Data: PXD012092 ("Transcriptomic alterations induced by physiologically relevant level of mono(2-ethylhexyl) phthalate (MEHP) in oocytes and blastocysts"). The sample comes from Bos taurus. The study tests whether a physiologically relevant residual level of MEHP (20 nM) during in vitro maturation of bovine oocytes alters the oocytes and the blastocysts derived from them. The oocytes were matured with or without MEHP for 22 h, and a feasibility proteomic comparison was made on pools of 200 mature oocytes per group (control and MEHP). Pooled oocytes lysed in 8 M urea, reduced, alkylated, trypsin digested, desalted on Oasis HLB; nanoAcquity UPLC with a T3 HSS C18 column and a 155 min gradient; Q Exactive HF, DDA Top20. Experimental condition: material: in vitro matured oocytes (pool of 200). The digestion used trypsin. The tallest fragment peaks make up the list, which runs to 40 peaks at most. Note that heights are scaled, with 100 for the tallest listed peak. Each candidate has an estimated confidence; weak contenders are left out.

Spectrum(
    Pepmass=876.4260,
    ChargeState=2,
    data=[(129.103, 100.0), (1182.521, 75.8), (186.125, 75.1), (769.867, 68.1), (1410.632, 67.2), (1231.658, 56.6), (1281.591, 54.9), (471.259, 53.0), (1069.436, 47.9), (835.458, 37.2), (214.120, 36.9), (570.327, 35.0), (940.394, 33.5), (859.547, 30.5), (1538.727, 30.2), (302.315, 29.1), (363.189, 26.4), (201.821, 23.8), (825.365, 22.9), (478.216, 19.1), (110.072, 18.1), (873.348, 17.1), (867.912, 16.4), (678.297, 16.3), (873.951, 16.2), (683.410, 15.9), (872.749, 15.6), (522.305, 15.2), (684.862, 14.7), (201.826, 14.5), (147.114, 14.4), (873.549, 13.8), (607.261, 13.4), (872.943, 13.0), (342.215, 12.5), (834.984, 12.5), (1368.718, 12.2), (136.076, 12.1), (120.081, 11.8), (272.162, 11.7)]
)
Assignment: NVKEVLEDFAEDSEK
P(correct): 0.99
Chemical formula: C75H118N18O30; Theoretical neutral mass: 1750.8261 Da; Error: +6.5 ppm; Explained intensity: 70%; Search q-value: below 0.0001; Source protein: Dynamin-like GTPase OPA1, mitochondrial (OPA1, A0A3Q1LJL3); Protein positions: 980-994
Identified fragments:
immonium F: 120.081
y1-H2O: 129.103
y1: 147.114
a2: 186.125
b2: 214.120
b3: 342.215
y3: 363.189
b4: 471.259
y4: 478.216
b5: 570.327
y5: 607.261
y6: 678.297
b6: 683.410
y13++: 769.867
y7: 825.365
prec-NH3++: 867.912
y8: 940.394
y9: 1069.436
y10: 1182.521
y11: 1281.591
y12: 1410.632
y13: 1538.727